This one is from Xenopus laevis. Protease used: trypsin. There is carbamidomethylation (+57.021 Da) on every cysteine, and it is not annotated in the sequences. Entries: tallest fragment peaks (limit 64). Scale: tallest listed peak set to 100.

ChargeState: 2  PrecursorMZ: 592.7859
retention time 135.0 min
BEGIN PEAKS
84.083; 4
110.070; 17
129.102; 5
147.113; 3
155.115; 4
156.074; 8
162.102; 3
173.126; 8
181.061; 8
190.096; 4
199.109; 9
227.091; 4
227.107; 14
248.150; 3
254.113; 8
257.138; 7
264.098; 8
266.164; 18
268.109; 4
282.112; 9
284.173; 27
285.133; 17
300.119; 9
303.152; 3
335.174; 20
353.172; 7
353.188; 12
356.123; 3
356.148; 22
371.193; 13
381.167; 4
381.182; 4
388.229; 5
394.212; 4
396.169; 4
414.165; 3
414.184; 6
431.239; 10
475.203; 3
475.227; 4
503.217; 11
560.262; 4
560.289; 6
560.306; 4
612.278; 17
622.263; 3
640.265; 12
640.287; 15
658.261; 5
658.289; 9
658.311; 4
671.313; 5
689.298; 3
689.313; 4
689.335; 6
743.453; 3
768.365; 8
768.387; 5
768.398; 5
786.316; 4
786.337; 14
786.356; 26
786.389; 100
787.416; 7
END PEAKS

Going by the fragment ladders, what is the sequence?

The uncharged mass of the precursor at m/z 592.7859 (2+) is 1183.557 Da.

y series | from C-terminus | start H2O + H+ (19.018):
y1 147.113: +128.095 = K
y2 284.173: +137.060 = H
y3 431.239: +147.066 = F
y4 560.289: +129.050 = E
y5 689.335: +129.046 = E
y6 786.389: +97.054 = P
Beyond the last y ion, up to the whole peptide (MH+): 398.18 = residues not identified by this step

Result: <gap 398.18>PEEFHK, incomplete where a mass is shown.

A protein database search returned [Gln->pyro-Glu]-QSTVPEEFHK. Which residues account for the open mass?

398.18 = [Gln->pyro-Glu]-QSTV (calculated 398.180)
Its calculated mass is 1183.551 Da, and the precursor gives 1183.557.

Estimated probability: 0.99
Peak annotations:
m/z 786.389: y6+
m/z 284.173: y2+
m/z 356.148: internal PEE
m/z 266.164: y2-H2O+
m/z 110.070: H immonium
m/z 503.217: internal PEEF
m/z 431.239: y3+
m/z 300.119: b3+
m/z 282.112: b3-H2O+
m/z 768.365: y6-H2O+
m/z 181.061: b2-H2O+
m/z 414.184: internal EFH
m/z 560.289: y4+
m/z 689.335: y5+
m/z 671.313: y5-H2O+
m/z 129.102: y1-H2O+
m/z 396.169: internal EFH-H2O
m/z 381.182: b4-H2O+
m/z 84.083: K-NH3 immonium
m/z 147.113: y1+